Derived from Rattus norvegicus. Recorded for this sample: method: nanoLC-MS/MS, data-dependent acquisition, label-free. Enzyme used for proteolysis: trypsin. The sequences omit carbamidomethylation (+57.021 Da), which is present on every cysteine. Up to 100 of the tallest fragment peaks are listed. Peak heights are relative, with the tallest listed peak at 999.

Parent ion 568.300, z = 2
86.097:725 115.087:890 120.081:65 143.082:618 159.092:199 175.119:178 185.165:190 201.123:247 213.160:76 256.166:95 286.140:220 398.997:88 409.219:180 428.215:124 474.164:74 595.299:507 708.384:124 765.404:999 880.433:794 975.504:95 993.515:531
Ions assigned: y1 175.119 | y3 409.219 | y4 595.299 | y5 708.384 | y6 765.404 | y7 880.433 | y8 993.515 | b1 143.082 | b2 256.166 | b4 428.215 | y8-H2O 975.504 | a1 115.087 | int(LDG) 286.140 | Imm-L/I 86.097 | Imm-F 120.081 | Imm-W 159.092
Sequences that fit: {"[+43.0058]-VLDGLWSFR": 0.85}
Matched intensity: 90%
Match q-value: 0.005
Taxon: Rattus norvegicus